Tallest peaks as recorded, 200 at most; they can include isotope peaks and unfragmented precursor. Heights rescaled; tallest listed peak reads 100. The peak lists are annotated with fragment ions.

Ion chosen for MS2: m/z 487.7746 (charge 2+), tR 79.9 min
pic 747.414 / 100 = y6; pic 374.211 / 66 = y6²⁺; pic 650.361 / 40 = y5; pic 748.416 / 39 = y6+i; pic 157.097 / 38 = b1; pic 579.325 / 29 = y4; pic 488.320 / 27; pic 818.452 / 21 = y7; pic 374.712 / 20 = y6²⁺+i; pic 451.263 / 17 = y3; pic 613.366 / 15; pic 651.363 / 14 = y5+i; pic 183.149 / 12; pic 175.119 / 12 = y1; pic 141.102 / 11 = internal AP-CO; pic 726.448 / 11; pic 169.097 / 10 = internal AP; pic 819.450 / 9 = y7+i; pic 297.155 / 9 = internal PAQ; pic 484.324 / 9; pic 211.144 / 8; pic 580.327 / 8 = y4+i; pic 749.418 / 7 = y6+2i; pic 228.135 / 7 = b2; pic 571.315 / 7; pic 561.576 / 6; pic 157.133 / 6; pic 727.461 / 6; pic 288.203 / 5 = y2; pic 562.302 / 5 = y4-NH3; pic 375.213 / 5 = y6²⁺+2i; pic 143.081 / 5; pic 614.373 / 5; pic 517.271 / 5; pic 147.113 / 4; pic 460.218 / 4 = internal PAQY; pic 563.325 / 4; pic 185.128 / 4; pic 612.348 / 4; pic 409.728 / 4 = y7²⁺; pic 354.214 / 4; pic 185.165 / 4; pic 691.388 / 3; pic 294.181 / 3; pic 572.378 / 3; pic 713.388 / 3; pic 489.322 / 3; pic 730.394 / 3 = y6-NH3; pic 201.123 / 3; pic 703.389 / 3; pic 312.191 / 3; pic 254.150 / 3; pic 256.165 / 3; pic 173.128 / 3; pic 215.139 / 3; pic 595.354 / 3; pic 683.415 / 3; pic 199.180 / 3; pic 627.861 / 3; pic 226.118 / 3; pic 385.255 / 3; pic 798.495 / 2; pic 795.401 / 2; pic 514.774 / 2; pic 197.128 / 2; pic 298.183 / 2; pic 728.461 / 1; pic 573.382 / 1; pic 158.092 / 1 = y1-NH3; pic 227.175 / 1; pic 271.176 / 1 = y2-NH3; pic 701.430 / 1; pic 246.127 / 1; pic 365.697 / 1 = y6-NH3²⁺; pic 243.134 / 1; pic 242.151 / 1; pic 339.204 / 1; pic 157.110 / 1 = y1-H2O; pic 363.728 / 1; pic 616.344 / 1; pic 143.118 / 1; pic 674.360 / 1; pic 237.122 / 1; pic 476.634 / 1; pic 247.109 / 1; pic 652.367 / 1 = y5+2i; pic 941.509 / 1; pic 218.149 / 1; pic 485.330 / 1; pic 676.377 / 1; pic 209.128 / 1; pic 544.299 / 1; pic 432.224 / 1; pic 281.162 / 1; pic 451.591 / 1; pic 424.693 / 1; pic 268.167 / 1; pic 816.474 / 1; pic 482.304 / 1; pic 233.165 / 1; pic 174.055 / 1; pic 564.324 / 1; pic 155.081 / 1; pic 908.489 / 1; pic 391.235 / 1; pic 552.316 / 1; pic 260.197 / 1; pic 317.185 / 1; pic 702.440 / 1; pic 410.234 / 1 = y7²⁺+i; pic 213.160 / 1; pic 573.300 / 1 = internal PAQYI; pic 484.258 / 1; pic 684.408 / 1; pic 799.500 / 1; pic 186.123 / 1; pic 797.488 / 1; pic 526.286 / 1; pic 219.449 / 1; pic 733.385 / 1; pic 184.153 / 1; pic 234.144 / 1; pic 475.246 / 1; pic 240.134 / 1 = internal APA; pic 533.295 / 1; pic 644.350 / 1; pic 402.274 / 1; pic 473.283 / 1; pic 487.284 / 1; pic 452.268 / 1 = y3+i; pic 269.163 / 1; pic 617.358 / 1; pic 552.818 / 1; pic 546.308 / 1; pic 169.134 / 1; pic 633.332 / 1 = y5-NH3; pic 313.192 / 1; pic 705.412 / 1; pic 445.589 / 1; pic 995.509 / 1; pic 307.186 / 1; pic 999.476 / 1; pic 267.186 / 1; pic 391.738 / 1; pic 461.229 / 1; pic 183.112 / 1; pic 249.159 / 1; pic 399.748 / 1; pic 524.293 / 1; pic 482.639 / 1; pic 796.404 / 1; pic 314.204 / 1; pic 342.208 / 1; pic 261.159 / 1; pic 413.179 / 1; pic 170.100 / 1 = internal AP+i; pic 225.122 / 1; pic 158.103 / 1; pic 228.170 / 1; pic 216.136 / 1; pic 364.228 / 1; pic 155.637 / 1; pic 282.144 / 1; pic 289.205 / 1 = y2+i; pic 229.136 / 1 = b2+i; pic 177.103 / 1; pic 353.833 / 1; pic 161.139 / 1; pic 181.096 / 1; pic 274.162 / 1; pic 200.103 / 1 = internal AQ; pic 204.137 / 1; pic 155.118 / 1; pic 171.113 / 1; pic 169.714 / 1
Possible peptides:
1. [Carbamyl]-LAPAQYIR, 99%
Calculated monoisotopic mass: 973.5345 Da
Matched intensity: 62%
Cleavages seen: 7 of 7
From protein: SNW domain-containing protein 1 (SNW1, Q13573)
Location: 171-178
Residues whose order the peaks leave open: none

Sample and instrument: Organism: Homo sapiens. Experimental condition: strain: NB4; material: cells; medium: RPMI-1640; method: label-free nanoLC-MS/MS, Q Exactive, Top10 HCD. The proteins were cleaved with trypsin. Peptides were fragmented with HCD.